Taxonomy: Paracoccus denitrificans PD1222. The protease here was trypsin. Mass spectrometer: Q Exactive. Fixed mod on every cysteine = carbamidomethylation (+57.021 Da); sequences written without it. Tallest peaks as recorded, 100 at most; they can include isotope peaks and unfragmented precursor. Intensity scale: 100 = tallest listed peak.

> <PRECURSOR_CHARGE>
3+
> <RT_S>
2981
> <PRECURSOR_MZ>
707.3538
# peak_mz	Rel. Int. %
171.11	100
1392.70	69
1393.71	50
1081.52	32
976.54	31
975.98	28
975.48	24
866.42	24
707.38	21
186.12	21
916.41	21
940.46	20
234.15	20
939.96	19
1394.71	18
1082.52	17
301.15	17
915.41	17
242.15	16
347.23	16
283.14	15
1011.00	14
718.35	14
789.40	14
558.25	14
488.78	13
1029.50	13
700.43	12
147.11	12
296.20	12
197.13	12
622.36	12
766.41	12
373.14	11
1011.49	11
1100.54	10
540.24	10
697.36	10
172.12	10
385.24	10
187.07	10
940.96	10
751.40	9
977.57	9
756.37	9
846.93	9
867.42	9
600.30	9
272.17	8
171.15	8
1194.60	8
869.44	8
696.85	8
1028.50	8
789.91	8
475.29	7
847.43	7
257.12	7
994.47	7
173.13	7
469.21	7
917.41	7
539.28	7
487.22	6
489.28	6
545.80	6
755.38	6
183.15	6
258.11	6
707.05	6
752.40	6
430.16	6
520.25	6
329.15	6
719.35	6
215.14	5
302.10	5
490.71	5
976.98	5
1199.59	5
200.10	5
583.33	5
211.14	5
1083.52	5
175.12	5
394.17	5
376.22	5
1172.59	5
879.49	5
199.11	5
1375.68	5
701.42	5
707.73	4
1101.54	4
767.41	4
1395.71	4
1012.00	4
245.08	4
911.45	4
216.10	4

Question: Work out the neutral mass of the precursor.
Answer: 2119.040 Da, the result of (m/z minus 1.00728) times 3.

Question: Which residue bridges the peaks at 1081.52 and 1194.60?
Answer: Gap 113.08: leucine or isoleucine (L/I), residue mass 113.08.

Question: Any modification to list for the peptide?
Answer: No, there is none to report.

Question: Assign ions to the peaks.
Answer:
y1: 147.11
y2: 234.15
y3: 347.23
y4: 475.29
y5: 622.36
y6: 751.40
y7: 866.42
y8: 994.47
y9: 1081.52
y10: 1194.60
y12: 1392.70
y12^2: 696.85
y14^2: 789.40
y15^2: 846.93
y16^2: 911.45
y17^2: 939.96
y18^2: 975.48
y19^2: 1011.00
b2: 171.11
b3: 242.15
y12-17: 1375.68
int. GK: 186.12
int. GE: 187.07
int. TI-18: 197.13
int. PT: 199.11
int. AAG: 200.10
int. TI: 215.14
int. SQ: 216.10
int. ED: 245.08
int. AGE: 258.11
int. DGK: 301.15
int. GED: 302.10
int. AAGE: 329.15
int. QDE: 373.14
b2 13C: 172.12
y12^2 13C: 697.36
y6 13C: 752.40
y15^2 13C: 847.43
y7 13C: 867.42
y17^2 13C: 940.46
y17^2 13C2: 940.96
y18^2 13C: 975.98
y9 13C: 1082.52
y9 13C2: 1083.52
y12 13C: 1393.71
y12 13C2: 1394.71
y12 13C3: 1395.71

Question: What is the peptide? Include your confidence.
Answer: VAAGEDGKPTISQDEFQLSK [0.99]

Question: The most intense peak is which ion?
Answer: Identity of m/z 171.11: b2 - the first 2 residues (VA), charge 1+.

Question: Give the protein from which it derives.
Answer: Copper-binding protein (Pden_3005, A1B6E4), residues 33 to 52.